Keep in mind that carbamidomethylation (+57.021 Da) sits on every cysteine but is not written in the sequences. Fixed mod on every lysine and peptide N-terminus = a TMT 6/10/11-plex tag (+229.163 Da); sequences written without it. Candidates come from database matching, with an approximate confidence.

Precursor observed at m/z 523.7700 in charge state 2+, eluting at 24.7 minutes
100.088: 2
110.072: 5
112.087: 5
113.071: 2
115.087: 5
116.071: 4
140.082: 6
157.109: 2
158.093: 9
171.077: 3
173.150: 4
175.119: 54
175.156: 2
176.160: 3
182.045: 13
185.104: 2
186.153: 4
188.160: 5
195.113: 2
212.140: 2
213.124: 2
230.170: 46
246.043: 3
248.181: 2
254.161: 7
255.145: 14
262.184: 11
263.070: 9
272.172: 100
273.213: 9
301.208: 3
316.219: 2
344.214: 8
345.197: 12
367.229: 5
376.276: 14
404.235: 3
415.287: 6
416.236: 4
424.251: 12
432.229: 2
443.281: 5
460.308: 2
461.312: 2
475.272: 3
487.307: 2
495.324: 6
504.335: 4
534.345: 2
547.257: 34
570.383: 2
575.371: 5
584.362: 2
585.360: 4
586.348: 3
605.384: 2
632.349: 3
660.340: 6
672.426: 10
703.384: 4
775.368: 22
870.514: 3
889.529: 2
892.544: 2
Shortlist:
* DSDLDPR (98%)
Calculated mass: 1045.5243 Da
Precursor error: +1.1 ppm
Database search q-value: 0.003
Protein match: Calpain-3 (Capn3, Q64691)
Precursor neutral mass: 1045.525 Da
Residues whose order the peaks leave open: none
Annotated peaks:
112.09 → Imm-R-NH3
157.11 → y1-H2O
158.09 → y1-NH3
175.12 → y1
230.17 → intact tag
254.16 → y2-H2O
255.15 → y2-NH3
272.17 → y2
345.20 → b1
404.24 → a2
432.23 → b2
547.26 → b3
632.35 → a4
660.34 → b4
775.37 → b5

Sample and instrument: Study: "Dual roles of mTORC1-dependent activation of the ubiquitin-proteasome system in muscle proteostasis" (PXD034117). The biological source of the sample is Mus musculus. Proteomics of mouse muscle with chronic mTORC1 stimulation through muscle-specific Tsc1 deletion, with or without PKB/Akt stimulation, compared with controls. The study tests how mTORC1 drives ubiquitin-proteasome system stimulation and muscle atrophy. enzyme=trypsin. Acquired on Q Exactive HF.